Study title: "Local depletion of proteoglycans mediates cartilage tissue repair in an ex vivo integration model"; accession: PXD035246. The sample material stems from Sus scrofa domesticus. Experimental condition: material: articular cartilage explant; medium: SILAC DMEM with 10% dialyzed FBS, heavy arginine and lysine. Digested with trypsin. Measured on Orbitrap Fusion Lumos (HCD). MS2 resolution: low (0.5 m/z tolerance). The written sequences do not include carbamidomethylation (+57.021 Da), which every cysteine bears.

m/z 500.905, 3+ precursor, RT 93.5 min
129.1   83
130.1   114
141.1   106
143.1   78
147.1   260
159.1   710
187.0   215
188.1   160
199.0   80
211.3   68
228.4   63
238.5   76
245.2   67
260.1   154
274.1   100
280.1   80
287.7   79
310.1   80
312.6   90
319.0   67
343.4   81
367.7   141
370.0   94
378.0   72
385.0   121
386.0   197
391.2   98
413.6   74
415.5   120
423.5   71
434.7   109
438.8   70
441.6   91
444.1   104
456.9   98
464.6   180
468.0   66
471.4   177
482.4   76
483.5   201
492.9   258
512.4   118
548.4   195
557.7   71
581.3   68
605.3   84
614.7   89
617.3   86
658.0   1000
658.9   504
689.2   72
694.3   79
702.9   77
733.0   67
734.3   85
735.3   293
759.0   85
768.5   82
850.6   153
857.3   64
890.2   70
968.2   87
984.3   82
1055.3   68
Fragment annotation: {"129.1": "y1-H2O", "130.1": "y1-NH3", "147.1": "y1", "159.1": "a2", "187.0": "b2", "260.1": "y2", "274.1": "b3", "367.7": "y6(2+)", "391.2": "y3", "415.5": "y7-H2O(2+)", "492.9": "y8(2+)", "605.3": "y5", "614.7": "y10(2+)", "658.0": "y11(2+)", "734.3": "y6"}
Peptide: DASDQHIEDVMLK
Match probability: 0.99
Modified residues: none | Molecular formula: C62H101N17O24S | Calculated mass: 1499.6926 Da | Explained intensity: 40% | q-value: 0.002 | Protein: Collagen type IX alpha 2 chain (COL9A2, A0A4X1VU67) | Position in protein: 647-659 | Taxon: Sus scrofa | Measured neutral mass: 1499.693 Da | Order not shown by the fragments: D1-A2, D4-Q5, H6-I7, D9-V10